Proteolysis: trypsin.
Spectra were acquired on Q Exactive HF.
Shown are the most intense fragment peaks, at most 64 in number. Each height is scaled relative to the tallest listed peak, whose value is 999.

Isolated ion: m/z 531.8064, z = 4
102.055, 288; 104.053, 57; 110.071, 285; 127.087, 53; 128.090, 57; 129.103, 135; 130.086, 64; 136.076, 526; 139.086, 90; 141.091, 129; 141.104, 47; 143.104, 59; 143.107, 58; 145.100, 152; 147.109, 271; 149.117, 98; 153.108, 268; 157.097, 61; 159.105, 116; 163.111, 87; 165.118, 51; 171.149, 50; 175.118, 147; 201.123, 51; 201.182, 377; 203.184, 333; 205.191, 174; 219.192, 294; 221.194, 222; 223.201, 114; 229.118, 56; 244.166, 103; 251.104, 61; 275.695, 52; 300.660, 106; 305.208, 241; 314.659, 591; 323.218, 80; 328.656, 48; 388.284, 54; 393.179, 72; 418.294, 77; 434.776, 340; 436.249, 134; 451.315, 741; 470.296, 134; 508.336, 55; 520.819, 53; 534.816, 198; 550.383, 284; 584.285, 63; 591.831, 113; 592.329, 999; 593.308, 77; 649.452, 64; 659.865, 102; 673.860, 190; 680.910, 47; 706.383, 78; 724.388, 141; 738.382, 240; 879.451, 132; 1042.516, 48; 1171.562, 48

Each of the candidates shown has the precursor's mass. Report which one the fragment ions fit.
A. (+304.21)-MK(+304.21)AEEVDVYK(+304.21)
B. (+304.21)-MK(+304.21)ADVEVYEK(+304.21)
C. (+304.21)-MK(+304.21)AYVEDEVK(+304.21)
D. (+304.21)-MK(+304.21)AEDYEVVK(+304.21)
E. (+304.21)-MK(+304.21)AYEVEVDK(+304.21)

D, which is (+304.21)-MK(+304.21)AEDYEVVK(+304.21). Tally of matched b and y ions: 7 for A, 5 for B, 7 for C, 11 for D and 5 for E.

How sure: almost certain
Marked peaks: 102.055 immonium E, 104.053 immonium M, 136.076 immonium Y, 275.695 y2++, 305.208 tag ion, 434.776 b2++, 436.249 b1+, 451.315 y1+, 470.296 b3++, 534.816 b4++, 550.383 y2+, 592.329 b5++, 649.452 y3+, 673.860 b6++, 738.382 b7++